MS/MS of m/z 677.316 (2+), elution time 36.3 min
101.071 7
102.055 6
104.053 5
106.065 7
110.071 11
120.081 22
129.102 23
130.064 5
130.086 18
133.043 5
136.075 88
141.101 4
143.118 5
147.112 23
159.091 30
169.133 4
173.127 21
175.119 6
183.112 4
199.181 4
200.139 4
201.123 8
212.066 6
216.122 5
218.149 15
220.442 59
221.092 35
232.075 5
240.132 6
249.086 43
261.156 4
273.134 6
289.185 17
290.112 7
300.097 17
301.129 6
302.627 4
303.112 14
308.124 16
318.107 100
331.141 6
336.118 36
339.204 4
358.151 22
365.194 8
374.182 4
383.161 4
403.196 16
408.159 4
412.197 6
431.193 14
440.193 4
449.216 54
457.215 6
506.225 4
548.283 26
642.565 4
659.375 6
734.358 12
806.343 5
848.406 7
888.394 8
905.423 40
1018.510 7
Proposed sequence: [Formyl]-GYSLGNWVC[Carbamidomethyl]AAK
Conf.: 85%
Modified residues: formylation on the N-terminus and carbamidomethylation on C9; Chemical formula: C60H88N16O18S; Bonds covered: 9 of 11; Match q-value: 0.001; Protein match: Lysozyme C (LYZ, P00698); Position in protein: 40-51; Observed mass: 1352.617 Da; Order not shown by the fragments: G1-Y2, L4-G5
Explained peaks: {"129.102": "y1-H2O", "130.086": "y1-NH3", "133.043": "Imm-C(cam)", "136.075": "Imm-Y", "147.112": "y1", "159.091": "Imm-W", "200.139": "y2-H2O", "201.123": "y2-NH3", "218.149": "y2", "221.092": "a2", "232.075": "internal-C[Carbamidomethyl]A", "249.086": "b2", "273.134": "internal-NW-CO", "289.185": "y3", "301.129": "internal-NW", "303.112": "internal-C[Carbamidomethyl]AA", "308.124": "a3", "318.107": "b3-H2O", "331.141": "internal-VC[Carbamidomethyl]A", "336.118": "b3", "358.151": "internal-GNW", "431.193": "b4-H2O", "449.216": "y4", "457.215": "internal-GNWV", "506.225": "b5", "548.283": "y5", "734.358": "y6", "806.343": "b7", "848.406": "y7", "888.394": "b8-NH3", "1018.510": "y9"}

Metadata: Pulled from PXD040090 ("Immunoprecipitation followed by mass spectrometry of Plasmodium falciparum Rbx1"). Organism: Plasmodium falciparum 3D7. Sample details: treatment: Myc-Trap immunoprecipitation; extract: anti-Myc immunoprecipitate eluate. Peptides were generated by digestion with trypsin. How were the spectra acquired? On Q Exactive HF, using HCD.